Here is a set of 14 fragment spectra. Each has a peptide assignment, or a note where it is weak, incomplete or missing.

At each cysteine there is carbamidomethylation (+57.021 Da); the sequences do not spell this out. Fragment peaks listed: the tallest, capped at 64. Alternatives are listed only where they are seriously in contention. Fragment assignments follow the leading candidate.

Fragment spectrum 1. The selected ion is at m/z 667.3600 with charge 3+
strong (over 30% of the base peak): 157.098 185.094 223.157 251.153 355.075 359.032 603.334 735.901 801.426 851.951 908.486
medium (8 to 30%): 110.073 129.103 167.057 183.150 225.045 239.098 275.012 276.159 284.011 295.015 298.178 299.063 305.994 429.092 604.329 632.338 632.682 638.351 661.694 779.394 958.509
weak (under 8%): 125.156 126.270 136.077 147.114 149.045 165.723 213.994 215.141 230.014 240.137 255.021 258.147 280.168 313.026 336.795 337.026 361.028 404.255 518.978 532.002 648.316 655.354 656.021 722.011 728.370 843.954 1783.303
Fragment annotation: y1 = 147.114 | y2 = 276.159 | y3 = 404.255 | y12++ = 735.901 | y13++ = 801.426 | y14++ = 851.951 | y15++ = 908.486 | y16+++ = 638.351 | b2 = 185.094 | b3 = 298.178 | y1-H2O = 129.103 | y2-H2O = 258.147 | b3-H2O = 280.168 | a2 = 157.098 | precursor-NH3+++ = 661.694
Interpretation: SPLTMDQIRPNTELKEK (near certain, 99%)

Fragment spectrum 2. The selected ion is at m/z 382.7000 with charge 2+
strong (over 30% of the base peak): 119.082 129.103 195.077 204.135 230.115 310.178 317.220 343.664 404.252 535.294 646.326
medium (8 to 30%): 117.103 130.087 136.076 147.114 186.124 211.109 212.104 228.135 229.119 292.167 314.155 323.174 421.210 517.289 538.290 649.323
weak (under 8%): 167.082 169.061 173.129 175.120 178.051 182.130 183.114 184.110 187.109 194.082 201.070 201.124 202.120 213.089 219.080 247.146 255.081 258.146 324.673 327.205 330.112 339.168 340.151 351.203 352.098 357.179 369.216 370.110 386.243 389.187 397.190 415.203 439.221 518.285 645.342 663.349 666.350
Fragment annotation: y1 = 147.114 | y2 = 204.135 | y3 = 317.220 | y4 = 404.252 | y5 = 535.294 | y6 = 663.349 | b2 = 230.115 | y1-H2O = 129.103 | y1-NH3 = 130.087 | y2-H2O = 186.124 | y2-NH3 = 187.109 | y4-H2O = 386.243 | y6-H2O = 645.342 | y6-NH3 = 646.326 | y6-H2O++ = 323.174 | b2-H2O = 212.104 | b2-NH3 = 213.089 | a2 = 202.120 | internal SL-CO = 173.129 | internal SL-H2O = 183.114 | internal MS-H2O = 201.070 | internal SL = 201.124 | internal MS = 219.080 | internal SLG = 258.146 | internal MSLG = 389.187
Interpretation: TQMSLGK (very likely, 90%)

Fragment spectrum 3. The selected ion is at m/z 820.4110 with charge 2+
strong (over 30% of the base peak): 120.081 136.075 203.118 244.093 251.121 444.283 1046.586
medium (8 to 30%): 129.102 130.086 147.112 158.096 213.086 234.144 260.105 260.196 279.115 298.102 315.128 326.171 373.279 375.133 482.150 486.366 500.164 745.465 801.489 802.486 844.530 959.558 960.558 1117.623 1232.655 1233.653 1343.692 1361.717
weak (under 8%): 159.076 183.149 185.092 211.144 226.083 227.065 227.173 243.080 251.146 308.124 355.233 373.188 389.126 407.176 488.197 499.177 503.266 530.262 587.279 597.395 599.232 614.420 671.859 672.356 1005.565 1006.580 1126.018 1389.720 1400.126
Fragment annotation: y1 = 147.112 | y2 = 260.196 | y3 = 373.279 | y4 = 486.366 | y5 = 614.420 | y6 = 745.465 | y7 = 844.530 | y8 = 959.558 | y9 = 1046.586 | y10 = 1117.623 | y11 = 1232.655 | b2 = 279.115 | b3 = 407.176 | y1-H2O = 129.102 | y1-NH3 = 130.086 | y5-NH3 = 597.395 | y12-NH3 = 1343.692 | y12-H2O++ = 671.859 | y12-NH3++ = 672.356 | a2 = 251.121 | internal AS = 159.076 | internal LL = 227.173 | internal QD = 244.093 | internal MQ = 260.105 | internal QDA = 315.128 | internal QLL = 355.233 | internal MQL = 373.188 | internal MQD = 375.133 | internal DASD = 389.126 | imm F = 120.081 | y8 isotope = 960.558 | y11 isotope = 1233.653
Interpretation: FMQDASDVMQLLLK isolated at M+1 (likely, 75%); alternatively FMQ[Deamidated]DASDVMQLLLK (long shot, 15%)

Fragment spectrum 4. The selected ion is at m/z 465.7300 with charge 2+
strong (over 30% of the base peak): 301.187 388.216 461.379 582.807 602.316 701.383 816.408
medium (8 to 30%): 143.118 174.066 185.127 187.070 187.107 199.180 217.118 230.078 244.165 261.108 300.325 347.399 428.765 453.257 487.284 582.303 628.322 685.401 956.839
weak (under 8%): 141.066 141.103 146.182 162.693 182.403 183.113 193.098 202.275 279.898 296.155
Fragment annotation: y2 = 244.165 | y3 = 301.187 | y4 = 388.216 | y5 = 487.284 | y6 = 602.316 | y7 = 701.383 | y8 = 816.408 | b2 = 230.078 | internal VS = 187.107
Interpretation: [Carbamyl]-ADVDVSGPK (near certain, 99%)

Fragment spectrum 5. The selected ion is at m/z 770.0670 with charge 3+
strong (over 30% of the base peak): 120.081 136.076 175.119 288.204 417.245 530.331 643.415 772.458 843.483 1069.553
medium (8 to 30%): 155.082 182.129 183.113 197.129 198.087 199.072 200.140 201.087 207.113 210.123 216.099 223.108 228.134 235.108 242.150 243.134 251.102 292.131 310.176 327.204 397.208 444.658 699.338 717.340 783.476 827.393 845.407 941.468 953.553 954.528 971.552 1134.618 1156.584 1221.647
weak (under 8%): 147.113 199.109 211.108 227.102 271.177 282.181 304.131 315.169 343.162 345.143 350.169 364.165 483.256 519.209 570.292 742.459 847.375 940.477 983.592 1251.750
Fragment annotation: y1 = 175.119 | y2 = 288.204 | y3 = 417.245 | y4 = 530.331 | y5 = 643.415 | y6 = 772.458 | y8 = 971.552 | y9 = 1134.618 | y10 = 1221.647 | b2 = 228.134 | b3 = 327.204 | b7 = 717.340 | b8 = 845.407 | y2-NH3 = 271.177 | y8-NH3 = 954.528 | b2-H2O = 210.123 | b2-NH3 = 211.108 | b3-NH3 = 310.176 | b4-NH3 = 397.208 | b5-H2O = 483.256 | b6-H2O = 570.292 | b7-H2O = 699.338 | b8-H2O = 827.393 | b9-H2O = 940.477 | b9-NH3 = 941.468 | a2 = 200.140 | internal QS-H2O = 198.087 | internal AE = 201.087 | internal QS = 216.099 | internal SY-CO = 223.108 | internal QL = 242.150 | internal EI = 243.134 | internal SY = 251.102 | internal YQ = 292.131 | internal SEQ = 345.143 | imm Y = 136.076
Interpretation: QVVSSSEQLQSYQAEIIELR isolated at M+1 (very likely, 90%)

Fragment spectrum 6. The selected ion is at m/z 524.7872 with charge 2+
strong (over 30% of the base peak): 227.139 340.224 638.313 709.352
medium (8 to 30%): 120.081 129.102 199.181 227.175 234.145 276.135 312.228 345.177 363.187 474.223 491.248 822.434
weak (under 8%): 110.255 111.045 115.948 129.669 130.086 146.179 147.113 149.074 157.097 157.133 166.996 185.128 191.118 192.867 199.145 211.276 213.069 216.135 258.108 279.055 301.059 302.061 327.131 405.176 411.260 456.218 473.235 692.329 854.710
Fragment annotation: y1 = 147.113 | y2 = 234.145 | y3 = 363.187 | y4 = 491.248 | y5 = 638.313 | y6 = 709.352 | y7 = 822.434 | b2 = 227.139 | b3 = 340.224 | b4 = 411.260 | y1-H2O = 129.102 | y1-NH3 = 130.086 | y2-H2O = 216.135 | y3-H2O = 345.177 | y4-H2O = 473.235 | y4-NH3 = 474.223 | y6-NH3 = 692.329 | a2 = 199.145 | a3 = 312.228 | internal LA-CO = 157.133 | internal LA = 185.128 | internal LL-CO = 199.181 | internal LL = 227.175 | internal QE = 258.108 | internal FQ = 276.135 | internal FQE = 405.176 | imm F = 120.081
Interpretation: [Acetyl]-ALLAFQESK (near certain, 99%)

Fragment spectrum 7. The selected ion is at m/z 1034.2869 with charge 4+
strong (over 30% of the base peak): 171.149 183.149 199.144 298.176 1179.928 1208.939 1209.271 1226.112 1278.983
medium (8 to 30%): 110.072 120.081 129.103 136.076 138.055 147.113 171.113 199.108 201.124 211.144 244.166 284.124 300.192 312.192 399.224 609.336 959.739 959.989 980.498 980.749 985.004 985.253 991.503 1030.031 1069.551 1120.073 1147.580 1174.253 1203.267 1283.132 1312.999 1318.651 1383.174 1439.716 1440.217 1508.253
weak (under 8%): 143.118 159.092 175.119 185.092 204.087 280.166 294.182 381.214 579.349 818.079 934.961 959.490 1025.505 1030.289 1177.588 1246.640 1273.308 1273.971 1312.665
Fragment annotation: y1 = 175.119 | y5 = 609.336 | y16++ = 934.961 | y17++ = 991.503 | y19++ = 1069.551 | y20++ = 1120.073 | y21++ = 1177.588 | y22++ = 1226.112 | y23++ = 1283.132 | y24++ = 1318.651 | y25++ = 1383.174 | y26++ = 1439.716 | y27++ = 1508.253 | y31+++ = 1147.580 | y32+++ = 1179.928 | y33+++ = 1208.939 | y34+++ = 1246.640 | y35+++ = 1278.983 | y35++++ = 959.490 | y36+++ = 1312.665 | b2 = 199.144 | b3 = 300.192 | b6-H2O = 579.349 | a2 = 171.149 | precursor-NH3++++ = 1030.031 | internal TP-CO = 171.113 | internal PL-CO = 183.149 | internal SP = 185.092 | internal TP = 199.108 | internal VT = 201.124 | internal PL = 211.144 | internal VTP-H2O = 280.166 | internal TPL-H2O = 294.182 | internal VTP = 298.176 | internal TPL = 312.192 | internal TPLS = 399.224 | imm H = 110.072 | imm Y = 136.076 | imm W = 159.092 | y35++++ isotope = 959.739 | y35++++ 2nd isotope = 959.989 | precursor-NH3++++ isotope = 1030.289 | y33+++ isotope = 1209.271 | y36+++ isotope = 1312.999 | y26++ isotope = 1440.217
Interpretation: VVTPLSPPTNLHLEANPDTGVLTVSWERSTTPDITGYR (near certain, 99%)

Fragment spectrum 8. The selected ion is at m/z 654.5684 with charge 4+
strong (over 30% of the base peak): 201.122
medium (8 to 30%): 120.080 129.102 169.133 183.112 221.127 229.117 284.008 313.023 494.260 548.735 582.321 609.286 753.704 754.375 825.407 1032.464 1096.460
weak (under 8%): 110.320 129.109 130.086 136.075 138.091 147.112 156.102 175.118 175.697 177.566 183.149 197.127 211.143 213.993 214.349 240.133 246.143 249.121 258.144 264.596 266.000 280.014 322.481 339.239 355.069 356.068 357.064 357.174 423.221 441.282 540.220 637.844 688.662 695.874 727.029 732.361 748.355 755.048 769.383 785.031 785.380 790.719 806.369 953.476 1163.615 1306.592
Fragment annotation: y1 = 147.112 | y3 = 423.221 | y4 = 494.260 | y5 = 609.286 | y9 = 1096.460 | y9++ = 548.735 | y11 = 1306.592 | y19+++ = 753.704 | b2 = 229.117 | b3 = 357.174 | y1-H2O = 129.102 | y1-NH3 = 130.086 | y2-H2O = 258.144 | y7-CH4SO = 806.369 | y9-CH4SO = 1032.464 | y9-NH3++ = 540.220 | a2 = 201.122 | internal PV-CO = 169.133 | internal PL-CO = 183.149 | internal PV = 197.127 | internal PL = 211.143 | internal KPL = 339.239 | internal PVKQE = 582.321 | imm F = 120.080
Interpretation: DLQPVKQENEKPLPENM[Oxidation]DAFEK (very likely, 90%)

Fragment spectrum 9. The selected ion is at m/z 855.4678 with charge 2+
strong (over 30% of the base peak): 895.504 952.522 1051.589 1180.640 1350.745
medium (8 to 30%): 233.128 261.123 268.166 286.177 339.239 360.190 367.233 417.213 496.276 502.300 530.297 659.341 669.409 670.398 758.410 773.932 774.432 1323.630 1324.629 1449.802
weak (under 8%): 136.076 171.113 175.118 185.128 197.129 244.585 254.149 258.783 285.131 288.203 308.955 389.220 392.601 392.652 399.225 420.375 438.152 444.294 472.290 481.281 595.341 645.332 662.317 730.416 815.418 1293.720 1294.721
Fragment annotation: y1 = 175.118 | y2 = 288.203 | y4 = 444.294 | y6 = 669.409 | y8 = 895.504 | y9 = 952.522 | y10 = 1051.589 | y11 = 1180.640 | y12 = 1293.720 | y13 = 1350.745 | y14 = 1449.802 | y15++ = 773.932 | b2 = 261.123 | b3 = 360.190 | b4 = 417.213 | b5 = 530.297 | b6 = 659.341 | b7 = 758.410 | b8 = 815.418 | a2 = 233.128 | a4 = 389.220 | a5 = 502.300 | a7 = 730.416 | internal GI = 171.113 | internal PV = 197.129 | internal PVG = 254.149 | internal PVGI = 367.233 | internal VGIE = 399.225 | internal PVGIE = 496.276 | internal PVGIEV = 595.341 | imm Y = 136.076 | y15++ isotope = 774.432 | y12 isotope = 1294.721
Interpretation: YPVGIEVGPQ[Deamidated]PQGVLR (toss-up, 55%); alternatively YPVGIEVGPQPQ[Deamidated]GVLR (toss-up, 40%)

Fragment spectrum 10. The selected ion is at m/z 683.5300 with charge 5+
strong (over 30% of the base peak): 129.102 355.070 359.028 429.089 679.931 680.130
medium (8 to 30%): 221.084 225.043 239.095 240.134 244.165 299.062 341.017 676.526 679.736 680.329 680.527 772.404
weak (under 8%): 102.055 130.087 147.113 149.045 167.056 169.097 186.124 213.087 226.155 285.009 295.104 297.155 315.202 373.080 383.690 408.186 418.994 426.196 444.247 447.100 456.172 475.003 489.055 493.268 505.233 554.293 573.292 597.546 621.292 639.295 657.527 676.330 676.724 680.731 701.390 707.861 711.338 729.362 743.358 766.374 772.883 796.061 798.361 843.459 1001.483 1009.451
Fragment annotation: y1 = 147.113 | y2 = 244.165 | y3 = 315.202 | y4 = 444.247 | y5 = 573.292 | y6 = 701.390 | y8 = 843.459 | y10++ = 493.268 | y14++ = 707.861 | y21+++ = 729.362 | y23+++ = 796.061 | y1-H2O = 129.102 | y1-NH3 = 130.087 | y2-H2O = 226.155 | b3-H2O = 297.155 | b4-H2O = 426.196 | b5-H2O = 554.293 | b7-H2O = 766.374 | b7-H2O++ = 383.690 | b15-H2O++ = 798.361 | a1 = 102.055 | precursor-H2O^5 = 679.931 | precursor-NH3^5 = 680.130 | precursor-NH3^5 isotope = 680.329 | precursor-NH3^5 2nd isotope = 680.527 | precursor-NH3^5 3rd isotope = 680.731
Interpretation: EGKEKPDQ[Deamidated]DAEGKAEEKEGEKDAAAAKEEAPK (toss-up, 55%); alternatively EGKEKPDQDAEGKAEEKEGEKDAAAAKEEAPK isolated at M+1 (long shot, 35%)

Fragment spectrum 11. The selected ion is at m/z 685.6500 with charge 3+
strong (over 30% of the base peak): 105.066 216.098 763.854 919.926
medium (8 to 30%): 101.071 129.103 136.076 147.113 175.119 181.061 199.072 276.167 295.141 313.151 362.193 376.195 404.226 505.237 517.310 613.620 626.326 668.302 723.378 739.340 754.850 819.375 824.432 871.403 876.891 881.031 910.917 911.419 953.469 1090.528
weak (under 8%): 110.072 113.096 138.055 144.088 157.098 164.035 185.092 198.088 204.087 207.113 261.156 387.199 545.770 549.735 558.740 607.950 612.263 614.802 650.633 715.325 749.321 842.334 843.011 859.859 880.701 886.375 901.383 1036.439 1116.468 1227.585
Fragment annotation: y1 = 175.119 | y3 = 387.199 | y6 = 626.326 | y7 = 723.378 | y7++ = 362.193 | y8 = 824.432 | y9 = 953.469 | y10 = 1090.528 | y10++ = 545.770 | y11 = 1227.585 | y13++ = 715.325 | y14++ = 763.854 | y16++ = 871.403 | y17++ = 919.926 | y17+++ = 613.620 | b2 = 216.098 | b3 = 313.151 | y14-H2O++ = 754.850 | y15-NH3++ = 819.375 | y17-H2O++ = 910.917 | y17-NH3++ = 911.419 | b2-H2O = 198.088 | b2-NH3 = 199.072 | b3-H2O = 295.141 | internal PS-CO = 157.098 | internal PS = 185.092 | internal PSQPSD = 612.263 | imm Q = 101.071 | imm H = 110.072
Interpretation: SQPSQPSDHHETPPAAPDR isolated at M+1 (very likely, 90%)

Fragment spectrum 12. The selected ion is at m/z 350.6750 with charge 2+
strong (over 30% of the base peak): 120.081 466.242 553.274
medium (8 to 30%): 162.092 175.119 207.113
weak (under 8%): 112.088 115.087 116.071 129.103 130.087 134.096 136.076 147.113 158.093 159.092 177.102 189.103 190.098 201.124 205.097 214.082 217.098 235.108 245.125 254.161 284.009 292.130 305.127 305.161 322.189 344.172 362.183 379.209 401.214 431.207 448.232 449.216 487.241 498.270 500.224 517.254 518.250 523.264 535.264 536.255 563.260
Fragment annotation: y1 = 175.119 | y2 = 322.189 | y3 = 379.209 | y4 = 466.242 | y5 = 553.274 | b2 = 235.108 | y1-NH3 = 158.093 | y2-NH3 = 305.161 | y3-NH3 = 362.183 | y4-H2O = 448.232 | y4-NH3 = 449.216 | y5-H2O = 535.264 | b2-H2O = 217.098 | a2 = 207.113 | internal GF-CO = 177.102 | internal GF = 205.097 | internal SGF = 292.130 | imm R-NH3 = 112.088 | imm F = 120.081
Interpretation: FSSGFR (near certain, 99%)

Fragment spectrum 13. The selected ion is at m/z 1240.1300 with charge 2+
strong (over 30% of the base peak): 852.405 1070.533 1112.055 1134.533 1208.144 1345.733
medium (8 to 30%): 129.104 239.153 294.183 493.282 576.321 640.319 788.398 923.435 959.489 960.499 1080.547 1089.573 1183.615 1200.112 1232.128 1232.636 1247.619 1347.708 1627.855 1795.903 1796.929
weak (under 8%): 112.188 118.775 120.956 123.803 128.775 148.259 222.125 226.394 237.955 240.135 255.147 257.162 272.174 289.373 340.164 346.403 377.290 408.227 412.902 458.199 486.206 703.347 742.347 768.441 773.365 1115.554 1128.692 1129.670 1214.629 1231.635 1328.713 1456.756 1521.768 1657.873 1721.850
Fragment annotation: y2 = 294.183 | y4 = 493.282 | y5 = 640.319 | y7 = 852.405 | y8 = 923.435 | y10 = 1134.533 | y11 = 1247.619 | y21++ = 1112.055 | b2 = 257.162 | b12 = 1232.636 | b13 = 1345.733 | b16 = 1627.855 | y1-H2O = 129.104 | y5-CH4SO = 576.321 | y7-CH4SO = 788.398 | y10-CH4SO = 1070.533 | y11-CH4SO = 1183.615 | y14-CH4SO = 1456.756 | b2-H2O = 239.153 | b2-NH3 = 240.135 | b4-NH3 = 408.227 | b11-H2O = 1115.554 | b12-H2O = 1214.629 | internal PAGN = 340.164
Interpretation: KQPAGNYSLSSVLPNAPDM[Oxidation]AQFK (very likely, 90%)

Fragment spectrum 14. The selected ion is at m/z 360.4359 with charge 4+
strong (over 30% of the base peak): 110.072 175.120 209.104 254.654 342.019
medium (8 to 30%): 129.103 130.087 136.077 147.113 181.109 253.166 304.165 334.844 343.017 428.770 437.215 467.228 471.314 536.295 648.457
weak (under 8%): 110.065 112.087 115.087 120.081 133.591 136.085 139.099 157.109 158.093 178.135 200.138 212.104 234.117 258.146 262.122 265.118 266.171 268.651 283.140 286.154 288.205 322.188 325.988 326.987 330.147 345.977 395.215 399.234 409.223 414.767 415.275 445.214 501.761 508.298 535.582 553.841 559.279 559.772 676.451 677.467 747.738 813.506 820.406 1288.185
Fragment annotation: y1 = 175.120 | y2 = 304.165 | y3 = 467.228 | y3++ = 234.117 | y6++ = 445.214 | y7++ = 501.761 | y7+++ = 334.844 | y8++ = 559.279 | b2 = 209.104 | b3 = 322.188 | b4 = 437.215 | y1-H2O = 157.109 | y1-NH3 = 158.093 | y2-H2O = 286.154 | b7-H2O++ = 409.223 | b9-NH3++ = 559.772 | a2 = 181.109 | internal IRE = 399.234 | internal IREH = 536.295 | imm H = 110.072 | imm R-NH3 = 112.087 | imm Y = 136.077
Interpretation: HALDIREHYER (near certain, 99%)

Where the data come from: Organism: Homo sapiens. Proteolysis: trypsin. Which fragmentation method? HCD.